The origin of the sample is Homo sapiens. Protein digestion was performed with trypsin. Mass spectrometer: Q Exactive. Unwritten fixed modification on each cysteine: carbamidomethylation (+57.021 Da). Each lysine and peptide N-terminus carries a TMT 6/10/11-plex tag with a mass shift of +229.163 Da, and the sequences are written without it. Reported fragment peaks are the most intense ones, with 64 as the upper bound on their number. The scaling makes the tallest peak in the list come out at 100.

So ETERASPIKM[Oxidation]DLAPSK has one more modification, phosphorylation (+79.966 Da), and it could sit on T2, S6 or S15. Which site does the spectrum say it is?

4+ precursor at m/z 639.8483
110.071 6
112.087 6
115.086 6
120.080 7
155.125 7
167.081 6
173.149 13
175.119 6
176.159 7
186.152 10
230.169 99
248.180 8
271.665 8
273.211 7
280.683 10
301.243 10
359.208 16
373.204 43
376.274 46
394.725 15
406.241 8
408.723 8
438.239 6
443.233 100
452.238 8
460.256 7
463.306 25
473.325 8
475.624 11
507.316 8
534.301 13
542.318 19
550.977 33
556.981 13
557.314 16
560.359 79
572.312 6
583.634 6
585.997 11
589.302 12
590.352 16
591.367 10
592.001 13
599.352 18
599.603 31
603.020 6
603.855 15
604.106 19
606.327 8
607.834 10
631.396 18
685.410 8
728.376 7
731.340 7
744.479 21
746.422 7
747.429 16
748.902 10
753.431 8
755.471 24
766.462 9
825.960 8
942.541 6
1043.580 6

With the modification at S6, the peptide reads ETERAS[Phospho]PIKM[Oxidation]DLAPSK. The ion evidence from b4²⁺ at 373.204, b5²⁺ at 408.723 and b3 at 589.302 matches a modified S6 and not a modification on T2. Evidence: y2 at 463.306, y3 at 560.359 and y5 at 744.479. Fits S6. Does not fit S15.

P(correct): 99%
Annotated peaks:
m/z 376.274: y1
m/z 463.306: y2
m/z 560.359: y3
m/z 280.683: y3²⁺
m/z 631.396: y4
m/z 744.479: y5
m/z 359.208: b1
m/z 460.256: b2
m/z 589.302: b3
m/z 373.204: b4²⁺
m/z 408.723: b5²⁺
m/z 942.541: y7-CH4SO
m/z 728.376: b4-NH3
m/z 443.233: b6-H3PO4²⁺
m/z 112.087: imm(R-NH3)
m/z 230.169: cleaved tag